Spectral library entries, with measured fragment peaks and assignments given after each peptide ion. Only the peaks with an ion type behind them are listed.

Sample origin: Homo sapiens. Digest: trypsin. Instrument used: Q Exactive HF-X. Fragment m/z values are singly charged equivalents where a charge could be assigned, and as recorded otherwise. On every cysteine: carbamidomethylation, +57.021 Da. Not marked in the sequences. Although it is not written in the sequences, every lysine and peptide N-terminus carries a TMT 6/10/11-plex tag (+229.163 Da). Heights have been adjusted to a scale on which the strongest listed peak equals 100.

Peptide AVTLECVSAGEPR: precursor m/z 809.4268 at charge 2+
102.055	2	immonium E
112.087	3	immonium R-NH3
133.043	4	immonium C(cam)
158.092	3	y1-NH3
175.119	10	y1
230.170	43	tag ion
255.145	15	y2-NH3
272.172	56	y2
273.212	9	a1
301.207	22	b1
372.281	7	a2
400.276	12	b2
473.328	8	a3
501.323	8	b3
614.407	6	b4
616.305	3	y6
743.449	10	b5
875.402	7	y8
875.485	3	a6
903.480	10	b6
1002.544	4	b7
1004.444	5	y9
1117.526	3	y10
1217.635	2	b10
1218.572	11	y11
1317.645	8	y12
1346.679	6	b11
1617.842	100	parent
Confidence: high